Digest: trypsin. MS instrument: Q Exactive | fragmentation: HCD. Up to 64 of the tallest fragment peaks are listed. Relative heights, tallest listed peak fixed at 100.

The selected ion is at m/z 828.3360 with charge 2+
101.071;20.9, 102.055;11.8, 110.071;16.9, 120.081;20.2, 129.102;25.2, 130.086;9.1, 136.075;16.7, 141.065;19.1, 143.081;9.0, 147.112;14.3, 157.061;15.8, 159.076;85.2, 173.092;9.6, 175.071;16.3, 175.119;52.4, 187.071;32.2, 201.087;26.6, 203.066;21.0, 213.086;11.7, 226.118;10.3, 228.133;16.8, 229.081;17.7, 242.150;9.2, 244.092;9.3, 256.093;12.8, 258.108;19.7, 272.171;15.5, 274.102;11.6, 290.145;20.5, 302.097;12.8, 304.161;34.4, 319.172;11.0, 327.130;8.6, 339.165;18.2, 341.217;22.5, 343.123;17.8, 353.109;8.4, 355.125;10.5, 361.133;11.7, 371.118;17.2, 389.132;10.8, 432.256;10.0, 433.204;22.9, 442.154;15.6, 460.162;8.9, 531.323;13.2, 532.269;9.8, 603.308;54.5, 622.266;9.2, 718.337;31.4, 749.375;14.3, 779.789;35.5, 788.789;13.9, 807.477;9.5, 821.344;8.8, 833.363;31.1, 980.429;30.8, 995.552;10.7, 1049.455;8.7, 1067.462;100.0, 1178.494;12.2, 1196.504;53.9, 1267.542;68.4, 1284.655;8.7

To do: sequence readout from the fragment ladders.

Charge 2+ and m/z 828.3360 put the neutral mass of the precursor at 1654.657 Da.

Start at 19.018 (water plus a proton) and follow the y series from the C-terminus:
y1 175.119: +156.101 = R
y2 304.161: +129.042 = E
y3 433.204: +129.043 = E
y4 532.269: +99.065 = V
y5 603.308: +71.039 = A
y6 718.337: +115.029 = D
y7 833.363: +115.026 = D
y8 980.429: +147.066 = F
y9 1067.462: +87.033 = S
y10 1196.504: +129.042 = E
y11 1267.542: +71.038 = A
Taking the last y ion from MH+ leaves 388.12 = a gap (residues unknown)

b series read N-terminus first; origin at a proton (1.007):
b2 203.066: +202.059 = perhaps A + M, or C + V, or D + S (order unknown)
b? 389.132: +186.066 = perhaps W, or A + D, or E + G (order unknown)
b? 460.162: +71.030 = A

Partial sequence: <202.059><186.066>AESFDDAVEER.

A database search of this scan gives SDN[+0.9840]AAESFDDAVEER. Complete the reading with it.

202.059: SD, 202.059 by calculation
186.066: N[+0.9840]A, 186.064 by calculation
Peptide mass: 1654.659 Da (calculated).

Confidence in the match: 95%
Fragment ions: 102.06 (immonium E); 120.08 (immonium F); 143.08 (internal AA); 159.08 (internal N[+0.9840]A-CO); 173.09 (internal AE-CO); 175.07 (a2+); 175.12 (y1+); 187.07 (internal N[+0.9840]A); 201.09 (internal AE); 203.07 (b2+); 258.11 (internal N[+0.9840]AA); 302.10 (internal DN[+0.9840]A); 304.16 (y2+); 361.13 (a4+); 371.12 (b4-H2O+); 389.13 (b4+); 433.20 (y3+); 442.15 (b5-H2O+); 460.16 (b5+); 532.27 (y4+); 603.31 (y5+); 718.34 (y6+); 833.36 (y7+); 980.43 (y8+); 1049.46 (y9-H2O+); 1067.46 (y9+); 1178.49 (y10-H2O+); 1196.50 (y10+); 1267.54 (y11+)